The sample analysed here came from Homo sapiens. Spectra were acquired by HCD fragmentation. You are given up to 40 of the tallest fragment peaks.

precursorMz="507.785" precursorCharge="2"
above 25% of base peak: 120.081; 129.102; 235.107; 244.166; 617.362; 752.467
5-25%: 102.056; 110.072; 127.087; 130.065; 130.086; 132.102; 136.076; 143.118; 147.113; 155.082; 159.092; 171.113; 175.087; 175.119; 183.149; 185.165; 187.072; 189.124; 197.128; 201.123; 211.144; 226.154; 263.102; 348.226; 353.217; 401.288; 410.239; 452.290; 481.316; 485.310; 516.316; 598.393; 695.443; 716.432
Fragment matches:
| m/z | ion |
|---|---|
| 120.081 | imm F |
| 127.087 | int. GP-CO |
| 129.102 | y1-H2O |
| 130.086 | y1-NH3 |
| 143.118 | int. AV-CO |
| 147.113 | y1 |
| 155.082 | int. GP |
| 171.113 | int. AV |
| 183.149 | int. PL-CO |
| 197.128 | int. VP |
| 211.144 | int. PL |
| 226.154 | y2-H2O |
| 235.107 | a2 |
| 244.166 | y2 |
| 263.102 | b2 |
| 348.226 | y7++ |
| 353.217 | int. PLAA |
| 452.290 | int. PLAAV |
| 485.310 | y5 |
| 598.393 | y6 |
| 695.443 | y7 |
| 752.467 | y8 |
First choice: DFGPLAAVPK (99%)
Modified residues: none
Elemental formula: C48H75N11O13
Calculated mass: 1013.5546 Da
Share of listed intensity explained: 69%
Backbone bonds with an ion: 6 of 9
Measured neutral mass: 1013.555 Da